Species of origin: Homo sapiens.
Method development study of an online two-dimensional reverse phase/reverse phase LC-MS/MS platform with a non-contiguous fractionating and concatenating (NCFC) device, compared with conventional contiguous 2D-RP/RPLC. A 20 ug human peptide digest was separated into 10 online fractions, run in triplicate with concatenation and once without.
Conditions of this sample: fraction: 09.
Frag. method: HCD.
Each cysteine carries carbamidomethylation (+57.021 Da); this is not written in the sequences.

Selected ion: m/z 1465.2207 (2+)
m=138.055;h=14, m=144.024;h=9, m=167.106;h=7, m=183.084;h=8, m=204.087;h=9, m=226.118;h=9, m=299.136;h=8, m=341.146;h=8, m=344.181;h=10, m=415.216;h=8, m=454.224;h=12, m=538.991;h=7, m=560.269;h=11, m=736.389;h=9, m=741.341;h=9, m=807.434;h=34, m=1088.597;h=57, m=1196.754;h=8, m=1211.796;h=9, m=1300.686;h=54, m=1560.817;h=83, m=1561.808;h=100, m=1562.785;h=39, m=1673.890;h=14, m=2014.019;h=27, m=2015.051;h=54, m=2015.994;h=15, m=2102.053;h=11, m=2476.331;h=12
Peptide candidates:
1. TLEAYYSSPQDLPYPDPAIAQFSVQK via the M+1 peak	good
PTMs: none; Monoisotopic mass: 2927.4229 Da; Matched intensity: 66%; Protein: Heat shock 70 kDa protein 4 (HSPA4, P34932); Organism: Homo sapiens; Measured neutral mass: 2928.427 Da (M+1 peak)
Fragment assignments: 736.389 (y6), 807.434 (y7), 1088.597 (y10), 1300.686 (y12), 1560.817 (y14), 1673.890 (y15), 2014.019 (y18), 344.181 (b3), 415.216 (b4), 741.341 (b6), 560.269 (b5-H2O), 226.118 (internal PQ), 341.146 (internal PQD), 1561.808 (y14 isotope)